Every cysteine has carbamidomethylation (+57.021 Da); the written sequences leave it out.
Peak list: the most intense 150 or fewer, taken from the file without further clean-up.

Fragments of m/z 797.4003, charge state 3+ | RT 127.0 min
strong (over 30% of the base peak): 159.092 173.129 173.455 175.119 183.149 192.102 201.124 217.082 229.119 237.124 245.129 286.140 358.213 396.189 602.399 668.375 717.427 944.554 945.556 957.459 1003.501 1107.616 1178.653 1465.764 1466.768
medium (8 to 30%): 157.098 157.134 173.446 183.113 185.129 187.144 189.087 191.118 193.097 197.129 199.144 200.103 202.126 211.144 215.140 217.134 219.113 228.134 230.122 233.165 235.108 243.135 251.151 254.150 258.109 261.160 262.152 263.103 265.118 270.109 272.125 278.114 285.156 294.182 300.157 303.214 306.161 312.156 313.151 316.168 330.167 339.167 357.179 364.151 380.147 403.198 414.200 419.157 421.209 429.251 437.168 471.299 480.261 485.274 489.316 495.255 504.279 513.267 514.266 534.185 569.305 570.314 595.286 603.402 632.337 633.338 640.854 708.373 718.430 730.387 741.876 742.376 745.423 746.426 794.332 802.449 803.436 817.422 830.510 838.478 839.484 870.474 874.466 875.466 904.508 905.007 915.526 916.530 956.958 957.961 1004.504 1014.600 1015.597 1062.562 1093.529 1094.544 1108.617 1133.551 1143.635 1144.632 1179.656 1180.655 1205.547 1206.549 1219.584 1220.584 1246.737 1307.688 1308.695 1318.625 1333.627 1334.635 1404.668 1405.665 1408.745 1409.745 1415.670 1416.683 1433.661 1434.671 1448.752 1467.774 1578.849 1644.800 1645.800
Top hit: IDGYTDFIGTEAYNLDLSVKR
Match confidence: near certain, 99%
Alternative assignments: -
Molecular formula: C107H164N26O36
Monoisotopic mass: 2389.1802 Da
Mass error: -0.5 ppm
Bond coverage: 15 of 20
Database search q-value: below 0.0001
Neutral mass: 2389.179 Da
Order taken from the database: I1-D2, Y4-F7, S18-V19
Peak assignments:
175.119: y1
303.214: y2
489.316: y4
602.399: y5
717.427: y6
830.510: y7
944.554: y8
1107.616: y9
1178.653: y10
1307.688: y11
1408.745: y12
1465.764: y13
1578.849: y14
229.119: b2
286.140: b3
471.299: y4-18
1448.752: y13-17
794.332: b7-18
201.124: a2
364.151: internal TDF
380.147: internal YTD
437.168: internal DGYT
202.126: a2 isotope
230.122: b2 isotope
603.402: y5 isotope
718.430: y6 isotope
945.556: y8 isotope
1108.617: y9 isotope
1179.656: y10 isotope
1180.655: y10 2nd isotope
1308.695: y11 isotope
1409.745: y12 isotope
1466.768: y13 isotope
1467.774: y13 2nd isotope

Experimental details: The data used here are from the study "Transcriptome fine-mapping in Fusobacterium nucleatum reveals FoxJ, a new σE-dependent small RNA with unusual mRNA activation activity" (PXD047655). The sample was taken from Fusobacterium nucleatum subsp. nucleatum ATCC 23726. Sample conditions: strain: ATCC 23726; material: cells; genome: NZ_CP028109.1. The peptides come from proteins digested with trypsin. These are HCD spectra acquired on Orbitrap Fusion.